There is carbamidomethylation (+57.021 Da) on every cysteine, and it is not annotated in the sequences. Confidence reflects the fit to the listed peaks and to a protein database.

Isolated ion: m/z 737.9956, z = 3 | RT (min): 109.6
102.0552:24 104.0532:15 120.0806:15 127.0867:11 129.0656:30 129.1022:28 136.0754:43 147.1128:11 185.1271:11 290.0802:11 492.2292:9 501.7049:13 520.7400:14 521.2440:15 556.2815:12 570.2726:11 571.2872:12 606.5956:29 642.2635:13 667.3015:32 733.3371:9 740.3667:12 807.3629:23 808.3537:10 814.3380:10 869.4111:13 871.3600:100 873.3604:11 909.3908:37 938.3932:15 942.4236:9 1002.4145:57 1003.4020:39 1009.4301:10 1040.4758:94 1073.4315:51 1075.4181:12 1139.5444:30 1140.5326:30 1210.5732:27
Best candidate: LVHNFEEGGGVAMGM[Oxidation]YNQDK
Assignment confidence: 99%
PTMs: oxidation on M15
Chemical formula: C94H142N26O32S2
Theoretical neutral mass: 2210.9725 Da
Precursor error: -3.4 ppm
Explained intensity: 64%
Protein's organism: Homo sapiens
Neutral mass: 2210.965 Da
Interpreted peaks: {"102.0552": "immonium E", "104.0532": "immonium M", "120.0806": "immonium F", "129.1022": "y1-H2O", "136.0754": "immonium Y", "147.1128": "y1", "492.2292": "b9^2", "501.7049": "y8^2", "520.7400": "b10^2", "521.2440": "b10^2+i", "570.2726": "b11^2", "667.3015": "y5", "740.3667": "b6", "807.3629": "y7-CH4SO", "814.3380": "y6", "869.4111": "b7", "871.3600": "y7", "938.3932": "y8-CH4SO", "1009.4301": "y9-CH4SO", "1040.4758": "b10", "1073.4315": "y9", "1139.5444": "b11", "1210.5732": "b12"}

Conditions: Material from Homo sapiens was analysed. Conditions of this sample: material: prostate tissue (FFPE); method: Super-SILAC spike-in, Q Exactive; extract: whole cell protein extract, FASP, SAX fractionated. Method used for fragmentation: HCD.